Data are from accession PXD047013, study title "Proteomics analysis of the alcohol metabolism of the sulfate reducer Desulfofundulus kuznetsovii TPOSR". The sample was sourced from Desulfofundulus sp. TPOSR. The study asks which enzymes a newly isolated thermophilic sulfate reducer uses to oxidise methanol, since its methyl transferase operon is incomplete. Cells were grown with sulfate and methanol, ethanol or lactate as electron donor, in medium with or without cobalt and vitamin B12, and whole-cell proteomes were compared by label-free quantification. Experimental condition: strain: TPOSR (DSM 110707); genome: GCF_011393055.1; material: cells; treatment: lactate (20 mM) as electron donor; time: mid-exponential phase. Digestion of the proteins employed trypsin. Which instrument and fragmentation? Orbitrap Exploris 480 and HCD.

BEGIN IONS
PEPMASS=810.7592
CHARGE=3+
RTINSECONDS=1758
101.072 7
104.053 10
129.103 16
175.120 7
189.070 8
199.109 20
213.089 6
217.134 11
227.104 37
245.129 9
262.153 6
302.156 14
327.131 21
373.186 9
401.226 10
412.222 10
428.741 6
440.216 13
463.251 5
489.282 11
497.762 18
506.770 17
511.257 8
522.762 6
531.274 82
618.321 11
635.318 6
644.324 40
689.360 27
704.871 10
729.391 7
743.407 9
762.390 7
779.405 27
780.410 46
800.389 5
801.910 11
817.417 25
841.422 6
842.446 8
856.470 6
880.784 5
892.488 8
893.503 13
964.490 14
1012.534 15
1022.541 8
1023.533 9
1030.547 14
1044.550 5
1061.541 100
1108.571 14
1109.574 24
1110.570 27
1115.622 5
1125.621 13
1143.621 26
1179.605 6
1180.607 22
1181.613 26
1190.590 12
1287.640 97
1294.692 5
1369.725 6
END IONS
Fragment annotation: imm(Q) at 101.072, imm(M) at 104.053, y1-H2O at 129.103, b2 at 189.070, int. PE-CO at 199.109, int. PF-CO at 217.134, int. PE at 227.104, int. PF at 245.129, b3 at 302.156, b4 at 401.226, b8^2 at 428.741, b9-H2O^2 at 463.251, y4 at 489.282, b10-H2O^2 at 506.770, y9-NH3^2 at 522.762, y9^2 at 531.274, y5 at 618.321, y11-H2O^2 at 635.318, y11^2 at 644.324, y6 at 689.360, y7-NH3 at 800.389, y7 at 817.417, b8 at 856.470, y8 at 964.490, b10-H2O at 1012.534, b10 at 1030.547, y9 at 1061.541, b11-H2O at 1125.621, b11 at 1143.621, y10 at 1190.590, y11 at 1287.640, b13 at 1369.725
Leading candidate: MGIVKAQQSSLPEPFQAENLS[+27.9949]K, 0.85
Modifications: formylation on S21; Chemical formula: C106H172N28O35S; Theoretical neutral mass: 2429.2261 Da; Cleavages seen: 13 of 21